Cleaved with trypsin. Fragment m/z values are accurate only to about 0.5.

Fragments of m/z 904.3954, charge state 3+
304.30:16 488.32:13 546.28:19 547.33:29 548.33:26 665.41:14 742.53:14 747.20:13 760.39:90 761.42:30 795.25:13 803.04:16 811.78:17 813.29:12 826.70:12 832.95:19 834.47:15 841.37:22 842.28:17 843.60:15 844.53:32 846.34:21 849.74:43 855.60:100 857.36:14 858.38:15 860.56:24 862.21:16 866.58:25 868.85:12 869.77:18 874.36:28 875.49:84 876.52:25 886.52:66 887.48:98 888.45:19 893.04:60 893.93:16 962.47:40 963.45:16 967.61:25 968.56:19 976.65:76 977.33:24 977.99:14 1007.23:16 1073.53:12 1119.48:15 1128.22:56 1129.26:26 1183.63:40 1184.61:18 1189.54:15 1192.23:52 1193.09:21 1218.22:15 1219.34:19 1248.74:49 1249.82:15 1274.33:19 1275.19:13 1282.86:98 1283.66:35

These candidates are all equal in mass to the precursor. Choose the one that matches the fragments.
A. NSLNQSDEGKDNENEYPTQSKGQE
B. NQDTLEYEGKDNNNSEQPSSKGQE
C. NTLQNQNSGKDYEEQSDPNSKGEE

C. Matched b and y ions stand at 9 for A, 7 for B and 15 for C.

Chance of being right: 99%
Explained peaks: y7 = 760.39, y7 13C = 761.42, y21^3+ or b7-H2O = 795.25, b14^2+ = 811.78, b7 = 813.29, y22^3+ = 832.95, b23^3+ = 855.60, y8-H2O = 857.36, y8-NH3 = 858.38, b15-H2O^2+ or y23^3+ = 866.58, y8 or b15^2+ = 875.49, y9 = 962.47, y9 13C = 963.45, b17-H2O^2+ = 967.61, b17^2+ = 976.65, y18^2+ = 1007.23, y20^2+ = 1128.22, b21^2+ = 1189.54, y21^2+ = 1192.23, b22^2+ = 1218.22, y22^2+ = 1248.74, b23^2+ = 1282.86